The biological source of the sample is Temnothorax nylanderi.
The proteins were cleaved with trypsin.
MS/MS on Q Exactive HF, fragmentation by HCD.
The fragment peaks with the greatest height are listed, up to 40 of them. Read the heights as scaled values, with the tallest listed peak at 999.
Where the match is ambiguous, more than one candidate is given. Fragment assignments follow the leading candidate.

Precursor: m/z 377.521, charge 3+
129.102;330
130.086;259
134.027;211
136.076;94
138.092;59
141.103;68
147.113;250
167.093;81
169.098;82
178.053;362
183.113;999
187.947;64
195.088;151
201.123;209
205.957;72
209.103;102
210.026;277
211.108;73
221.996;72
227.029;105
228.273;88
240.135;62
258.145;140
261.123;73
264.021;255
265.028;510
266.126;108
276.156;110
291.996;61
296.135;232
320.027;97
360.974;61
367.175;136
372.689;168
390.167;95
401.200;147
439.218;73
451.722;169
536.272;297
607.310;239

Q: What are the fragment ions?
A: 147.113 -> y1; 276.156 -> y2; 439.218 -> y3; 536.272 -> y4; 607.310 -> y5; 372.689 -> y6²⁺; 401.200 -> y7²⁺; 451.722 -> y8²⁺; 129.102 -> y1-H2O; 130.086 -> y1-NH3; 258.145 -> y2-H2O; 211.108 -> b2-H2O; 201.123 -> a2; 266.126 -> int(GHA); 296.135 -> int(TGH); 367.175 -> int(TGHA); 390.167 -> int(PYE); 136.076 -> immonium Y

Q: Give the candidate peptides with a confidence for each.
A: EVTGHAPYEK (prob. 0.99)

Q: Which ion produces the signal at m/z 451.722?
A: m/z 451.722 corresponds to y8²⁺, i.e. the last 8 residues (TGHAPYEK), charge 2+.

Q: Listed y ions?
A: y1, y2, y3, y4, y5, y6, y7 and y8.